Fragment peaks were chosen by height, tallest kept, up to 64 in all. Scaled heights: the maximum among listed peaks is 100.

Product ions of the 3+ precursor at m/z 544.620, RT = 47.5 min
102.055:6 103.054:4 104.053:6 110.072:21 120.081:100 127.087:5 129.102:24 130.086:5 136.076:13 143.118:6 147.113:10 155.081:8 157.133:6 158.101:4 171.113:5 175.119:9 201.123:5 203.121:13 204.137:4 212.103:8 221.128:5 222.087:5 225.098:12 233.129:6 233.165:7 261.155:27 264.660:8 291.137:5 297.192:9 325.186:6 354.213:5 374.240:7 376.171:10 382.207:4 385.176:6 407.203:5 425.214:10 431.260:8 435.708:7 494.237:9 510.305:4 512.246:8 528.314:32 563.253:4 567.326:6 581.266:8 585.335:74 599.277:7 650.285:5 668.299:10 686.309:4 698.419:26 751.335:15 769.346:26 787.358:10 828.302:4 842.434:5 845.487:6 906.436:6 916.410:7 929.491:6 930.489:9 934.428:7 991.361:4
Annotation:
110.072 → imm(H)
120.081 → imm(F)
127.087 → int. GP-CO
129.102 → y1-H2O
130.086 → y1-NH3
143.118 → int. LG-CO
147.113 → y1
155.081 → int. GP
171.113 → int. LG
201.123 → int. SL
204.137 → y2
212.103 → int. GPG
225.098 → b2
261.155 → y3
264.660 → y6++
291.137 → b6-H2O++
325.186 → int. LGPG
374.240 → y4
382.207 → int. PGLGG
385.176 → b8-H2O++
407.203 → b4-H2O
425.214 → b4
431.260 → y5
494.237 → b5-H2O
512.246 → b5
528.314 → y6
581.266 → b6-H2O
585.335 → y7
599.277 → b6
668.299 → b7-H2O
686.309 → b7
698.419 → y8
769.346 → b8-H2O
787.358 → b8
845.487 → y9
906.436 → a9
916.410 → b9-H2O
934.428 → b9
Candidate: HSSLSSSTFLGPGLGGK
P(correct): 99%
Elemental formula: C71H114N20O24 | Backbone bonds with an ion: 14 of 16 | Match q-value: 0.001 | Protein: Transcription factor E2-alpha (TCF3, P15923) | Residues whose order the peaks leave open: H1-S2, S3-L4

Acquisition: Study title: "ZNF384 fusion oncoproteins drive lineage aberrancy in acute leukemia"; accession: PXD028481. The sample under study is from Homo sapiens. The protease used was trypsin. MS/MS on Q Exactive, fragmentation by HCD.